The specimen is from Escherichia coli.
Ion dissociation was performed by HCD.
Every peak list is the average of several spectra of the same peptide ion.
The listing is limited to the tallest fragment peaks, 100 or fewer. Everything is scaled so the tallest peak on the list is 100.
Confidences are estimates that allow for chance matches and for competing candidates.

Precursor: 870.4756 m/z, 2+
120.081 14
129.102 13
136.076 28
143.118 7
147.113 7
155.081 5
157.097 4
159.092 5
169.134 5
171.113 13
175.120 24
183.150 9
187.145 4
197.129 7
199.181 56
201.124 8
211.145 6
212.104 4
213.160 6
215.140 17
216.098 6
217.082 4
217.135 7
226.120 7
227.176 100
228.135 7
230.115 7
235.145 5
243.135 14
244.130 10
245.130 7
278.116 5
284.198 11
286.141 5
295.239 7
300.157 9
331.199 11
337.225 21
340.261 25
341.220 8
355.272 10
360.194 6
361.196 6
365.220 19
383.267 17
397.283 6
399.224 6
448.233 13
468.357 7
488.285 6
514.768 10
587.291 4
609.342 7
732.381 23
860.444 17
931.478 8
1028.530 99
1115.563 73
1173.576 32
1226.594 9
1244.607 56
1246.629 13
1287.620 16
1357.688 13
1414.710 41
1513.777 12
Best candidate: LLVGLESPAQGNISWR (99%)
Elemental formula: C78H126N22O23 | Monoisotopic mass: 1738.9366 Da | Matched intensity: 67% | From protein: Nickel import ATP-binding protein NikE (nikE, P33594) | Position in protein: 57-72 | Organism: Escherichia coli | Stretches of unproven order: G11-I13
Peak labels: 227.176 = b2, 1028.530 = y9, 1115.563 = y10, 199.181 = a2, 1244.607 = y11, 1414.710 = y13, 175.120 = y1, 732.381 = y6, 860.444 = y7, 215.140 = internal LE-CO, 383.267 = b4, 243.135 = internal LE, 448.233 = y3, 129.102 = internal VG-CO, 171.113 = internal GL, 1357.688 = y12, 1513.777 = y14, 514.768 = y9++, 355.272 = a4, 1226.594 = y11-H2O, 300.157 = internal GLE, 931.478 = y8, 201.124 = internal IS, 228.135 = internal NI, 143.118 = internal GL-CO, 399.224 = internal VGLE, 361.196 = y2, 213.160 = internal LV, 159.092 = Imm-W, 157.097 = internal VG, 217.082 = internal ES